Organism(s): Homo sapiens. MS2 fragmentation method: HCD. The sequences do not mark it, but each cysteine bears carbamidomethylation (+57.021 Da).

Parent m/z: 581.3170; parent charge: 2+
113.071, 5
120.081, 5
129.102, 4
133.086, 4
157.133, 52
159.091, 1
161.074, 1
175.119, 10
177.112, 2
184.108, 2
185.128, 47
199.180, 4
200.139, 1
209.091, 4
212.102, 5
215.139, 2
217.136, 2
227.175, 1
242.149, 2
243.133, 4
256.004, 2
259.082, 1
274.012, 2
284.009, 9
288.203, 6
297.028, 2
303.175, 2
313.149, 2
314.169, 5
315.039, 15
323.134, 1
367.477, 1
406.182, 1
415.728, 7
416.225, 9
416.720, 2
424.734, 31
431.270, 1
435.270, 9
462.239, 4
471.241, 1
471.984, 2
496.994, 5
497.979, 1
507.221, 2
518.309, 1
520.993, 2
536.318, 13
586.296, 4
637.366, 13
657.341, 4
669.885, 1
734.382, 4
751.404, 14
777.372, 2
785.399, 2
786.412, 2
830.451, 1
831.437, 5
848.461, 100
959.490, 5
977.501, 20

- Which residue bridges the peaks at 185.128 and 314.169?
  For a gap of 129.041, the match is glutamate (E), with residue mass 129.043.

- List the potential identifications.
  ALEPNTTFLR
Estimated probability: 0.99

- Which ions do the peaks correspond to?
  [(120.081, "F immonium"), (157.133, "a2"), (175.119, "y1"), (184.108, "internal-PN-CO"), (185.128, "b2"), (212.102, "internal-PN"), (215.139, "internal-LE-CO"), (243.133, "internal-LE"), (288.203, "y2"), (313.149, "internal-PNT"), (314.169, "b3"), (415.728, "y7-H2O++"), (416.225, "y7-NH3++"), (424.734, "y7++"), (435.270, "y3"), (518.309, "y4-H2O"), (536.318, "y4"), (637.366, "y5"), (734.382, "y6-NH3"), (751.404, "y6"), (830.451, "y7-H2O"), (831.437, "y7-NH3"), (848.461, "y7"), (959.490, "y8-H2O"), (977.501, "y8")]

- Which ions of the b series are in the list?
  b2 and b3.